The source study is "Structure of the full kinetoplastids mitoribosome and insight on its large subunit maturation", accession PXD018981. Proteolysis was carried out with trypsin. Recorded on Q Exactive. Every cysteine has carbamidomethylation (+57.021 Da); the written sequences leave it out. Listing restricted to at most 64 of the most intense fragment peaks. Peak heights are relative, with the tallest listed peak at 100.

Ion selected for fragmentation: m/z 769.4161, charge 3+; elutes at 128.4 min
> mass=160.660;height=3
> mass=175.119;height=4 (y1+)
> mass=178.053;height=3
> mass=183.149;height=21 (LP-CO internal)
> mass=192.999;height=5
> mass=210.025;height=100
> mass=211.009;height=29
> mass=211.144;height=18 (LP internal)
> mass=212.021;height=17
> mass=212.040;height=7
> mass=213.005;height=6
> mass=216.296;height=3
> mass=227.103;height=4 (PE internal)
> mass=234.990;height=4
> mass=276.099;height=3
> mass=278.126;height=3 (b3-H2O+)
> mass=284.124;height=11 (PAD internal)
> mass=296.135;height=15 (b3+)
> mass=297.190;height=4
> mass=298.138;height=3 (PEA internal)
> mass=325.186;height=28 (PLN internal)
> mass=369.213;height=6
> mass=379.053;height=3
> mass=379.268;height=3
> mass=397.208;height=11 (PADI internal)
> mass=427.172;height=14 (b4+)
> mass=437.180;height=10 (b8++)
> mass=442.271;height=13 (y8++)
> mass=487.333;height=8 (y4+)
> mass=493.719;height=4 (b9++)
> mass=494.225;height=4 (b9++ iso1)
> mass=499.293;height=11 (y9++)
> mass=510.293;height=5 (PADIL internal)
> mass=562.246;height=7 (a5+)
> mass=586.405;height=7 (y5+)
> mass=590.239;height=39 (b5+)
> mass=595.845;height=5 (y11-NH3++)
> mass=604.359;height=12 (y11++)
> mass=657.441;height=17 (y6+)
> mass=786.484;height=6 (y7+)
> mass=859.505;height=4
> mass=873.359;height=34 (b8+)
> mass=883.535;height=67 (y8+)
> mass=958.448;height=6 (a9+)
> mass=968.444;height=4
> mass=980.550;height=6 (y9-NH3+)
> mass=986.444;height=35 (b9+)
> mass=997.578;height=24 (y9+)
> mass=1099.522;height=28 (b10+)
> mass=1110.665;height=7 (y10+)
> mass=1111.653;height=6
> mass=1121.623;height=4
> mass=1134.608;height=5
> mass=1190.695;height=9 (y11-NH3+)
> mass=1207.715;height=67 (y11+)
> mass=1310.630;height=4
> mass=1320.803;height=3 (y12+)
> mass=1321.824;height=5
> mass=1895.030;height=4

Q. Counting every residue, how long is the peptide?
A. Length: 21 residues.

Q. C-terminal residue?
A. R = arginine.

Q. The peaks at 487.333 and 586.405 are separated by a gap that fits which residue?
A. The gap is 99.072, which matches valine (V), residue mass 99.068.

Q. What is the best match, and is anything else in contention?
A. TGHMYPADILPLNPEAVAKLR - 0.99

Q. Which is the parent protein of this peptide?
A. Putative Mitochondrial ribosomal protein S18 (C3747_57g66, A0A2V2WV26, Trypanosoma cruzi), residues 139 to 159 (not unique: other genes encoding it, 2).

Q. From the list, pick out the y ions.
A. y1, y4, y5, y6, y7, y8, y9, y10, y11 and y12.

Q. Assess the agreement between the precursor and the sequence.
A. The mass error is +0.5 ppm, as the calculated m/z is 769.4157.

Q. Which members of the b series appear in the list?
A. b3, b4, b5, b8, b9 and b10.